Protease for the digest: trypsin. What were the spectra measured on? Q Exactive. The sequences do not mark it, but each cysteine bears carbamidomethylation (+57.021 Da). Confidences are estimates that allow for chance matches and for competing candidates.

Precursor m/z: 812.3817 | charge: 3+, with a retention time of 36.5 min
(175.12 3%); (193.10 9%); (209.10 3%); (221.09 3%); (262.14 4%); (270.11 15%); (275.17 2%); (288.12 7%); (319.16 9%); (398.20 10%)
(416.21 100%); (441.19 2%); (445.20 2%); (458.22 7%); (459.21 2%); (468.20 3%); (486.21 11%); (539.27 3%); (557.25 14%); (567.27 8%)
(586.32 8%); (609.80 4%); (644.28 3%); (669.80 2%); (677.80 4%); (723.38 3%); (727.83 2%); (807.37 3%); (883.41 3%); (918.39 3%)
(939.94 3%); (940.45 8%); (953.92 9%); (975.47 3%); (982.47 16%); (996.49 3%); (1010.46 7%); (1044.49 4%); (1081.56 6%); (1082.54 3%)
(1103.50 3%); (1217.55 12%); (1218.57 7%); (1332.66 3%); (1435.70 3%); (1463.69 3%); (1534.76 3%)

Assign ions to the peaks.
| m/z | ion |
|---|---|
| 193.10 | a2 |
| 209.10 | int HA |
| 221.09 | b2 |
| 262.14 | y2 |
| 270.11 | int PGD |
| 319.16 | y3 |
| 398.20 | y4-H2O |
| 416.21 | y4 |
| 458.22 | a4 |
| 468.20 | b4-H2O |
| 486.21 | b4 |
| 557.25 | b5 |
| 586.32 | y6 |
| 609.80 | y11²⁺ |
| 644.28 | b6 |
| 677.80 | b12²⁺ |
| 723.38 | y7 |
| 883.41 | y8 |
| 939.94 | y17²⁺ |
| 953.92 | b17²⁺ |
| 975.47 | y18²⁺ |
| 982.47 | y9 |
| 1010.46 | b18²⁺ |
| 1081.56 | y10 |
| 1103.50 | b10 |
| 1217.55 | b11 |
| 1332.66 | y12 |

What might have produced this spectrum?
GYQHASCISVNHVVCHGIPGDK [secure, 99%]

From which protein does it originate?
Methionine aminopeptidase (map, A1B3H7), residues 80 to 101.

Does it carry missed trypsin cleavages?
None were missed.